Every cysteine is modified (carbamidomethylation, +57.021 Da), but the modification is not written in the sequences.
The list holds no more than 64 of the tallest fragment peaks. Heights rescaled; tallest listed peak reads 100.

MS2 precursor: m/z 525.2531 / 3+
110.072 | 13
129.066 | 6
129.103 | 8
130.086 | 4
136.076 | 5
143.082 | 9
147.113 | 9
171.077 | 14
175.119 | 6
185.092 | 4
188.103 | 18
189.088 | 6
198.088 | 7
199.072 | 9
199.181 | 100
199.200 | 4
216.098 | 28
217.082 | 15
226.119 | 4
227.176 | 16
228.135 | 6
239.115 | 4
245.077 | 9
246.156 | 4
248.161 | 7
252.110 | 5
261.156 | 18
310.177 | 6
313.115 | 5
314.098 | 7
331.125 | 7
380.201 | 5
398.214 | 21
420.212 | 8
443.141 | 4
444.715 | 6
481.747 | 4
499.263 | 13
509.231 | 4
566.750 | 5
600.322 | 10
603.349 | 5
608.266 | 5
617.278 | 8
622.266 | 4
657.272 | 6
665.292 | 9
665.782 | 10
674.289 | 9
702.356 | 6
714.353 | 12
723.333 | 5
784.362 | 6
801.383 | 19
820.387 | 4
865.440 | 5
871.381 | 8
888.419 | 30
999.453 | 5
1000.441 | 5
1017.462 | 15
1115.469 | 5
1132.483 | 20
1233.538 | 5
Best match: LINTDESSNTTHNK, 0.99
Modifications: none; Error: -0.3 ppm; Explained intensity: 78%; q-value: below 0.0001; Measured neutral mass: 1572.737 Da; Stretches of unproven order: N9-T10
Peaks accounted for: a2 (199.18) | y8 (888.42) | internal NT (216.10) | y3 (398.21) | y10 (1132.48) | y7 (801.38) | internal NT-28 (188.10) | y2 (261.16) | b2 (227.18) | y9 (1017.46) | internal TD (217.08) | Imm-H (110.07) | y4 (499.26) | y6 (714.35) | y12-17^2 (665.78) | internal DE (245.08) | y12^2 (674.29) | y12-18^2 (665.29) | internal TD-18 (199.07) | y1 (147.11) | y1-18 (129.10) | y11^2 (617.28) | y8-17 (871.38) | internal NTD (331.13) | internal NT-18 (198.09) | internal TD-28 (189.09) | y8^2 (444.72) | internal IN (228.14) | y7-17 (784.36) | y9-18 (999.45) | y9-17 (1000.44) | internal NTD-18 (313.12) | y11 (1233.54) | y10-17 (1115.47) | y10^2 (566.75) | y11-18^2 (608.27) | internal HN (252.11) | y1-17 (130.09) | y9^2 (509.23) | internal TH (239.12)

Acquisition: enzyme=trypsin. The peptide ions were fragmented by HCD.